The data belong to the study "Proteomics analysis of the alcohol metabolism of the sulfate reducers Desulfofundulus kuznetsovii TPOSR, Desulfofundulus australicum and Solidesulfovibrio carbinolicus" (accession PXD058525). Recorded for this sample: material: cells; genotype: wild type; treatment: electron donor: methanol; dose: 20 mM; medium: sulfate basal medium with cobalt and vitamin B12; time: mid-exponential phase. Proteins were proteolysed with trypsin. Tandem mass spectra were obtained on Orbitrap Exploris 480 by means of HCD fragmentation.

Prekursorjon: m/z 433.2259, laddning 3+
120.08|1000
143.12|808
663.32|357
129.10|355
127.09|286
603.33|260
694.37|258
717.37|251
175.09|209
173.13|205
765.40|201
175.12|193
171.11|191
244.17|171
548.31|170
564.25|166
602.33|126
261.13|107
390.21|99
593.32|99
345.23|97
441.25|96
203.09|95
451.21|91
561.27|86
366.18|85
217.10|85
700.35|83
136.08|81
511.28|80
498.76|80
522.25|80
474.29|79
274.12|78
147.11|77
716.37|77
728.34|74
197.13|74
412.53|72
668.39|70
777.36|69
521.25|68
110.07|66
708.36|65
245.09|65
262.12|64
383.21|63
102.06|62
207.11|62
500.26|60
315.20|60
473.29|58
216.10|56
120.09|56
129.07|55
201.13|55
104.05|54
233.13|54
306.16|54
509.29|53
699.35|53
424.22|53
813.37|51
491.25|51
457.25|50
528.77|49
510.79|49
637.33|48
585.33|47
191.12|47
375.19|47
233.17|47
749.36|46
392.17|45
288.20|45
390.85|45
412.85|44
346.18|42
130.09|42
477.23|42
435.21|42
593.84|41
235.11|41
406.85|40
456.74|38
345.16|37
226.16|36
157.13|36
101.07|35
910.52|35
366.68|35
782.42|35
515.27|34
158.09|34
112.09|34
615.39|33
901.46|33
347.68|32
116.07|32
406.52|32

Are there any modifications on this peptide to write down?
None.

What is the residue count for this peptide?
14 residues long.

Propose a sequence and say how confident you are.
GIAGSFAGQGHAPK - fairly confident, 90%

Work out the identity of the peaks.
y1+ +K 147.11, y2+ +P 244.17, y3+ +A 315.20, y5+ +GH 509.29, y7+ +GQ 694.37, y7++ 347.68, y8+ +A 765.40, y8++ 383.21, y9++ +F 456.74, y10++ +S 500.26, y11++ +G 528.77, b2+ +GI 171.11, y1-H2O+ 129.10, y1-NH3+ 130.09, y2-H2O+ 226.16, y10-H2O++ 491.25, b6-H2O+ 515.27, a2+ 143.12, internal AGS 216.10, immonium Q 101.07, immonium H 110.07, immonium F 120.08

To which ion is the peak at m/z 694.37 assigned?
The m/z 694.37 peak is y7+, meaning the last 7 residues (GQGHAPK), charge 1+.

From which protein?
maltose alpha-D-glucosyltransferase (treS, A0A4P6HHD8, Solidesulfovibrio carbinolicus), residues 687 to 700.

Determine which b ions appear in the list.
b2.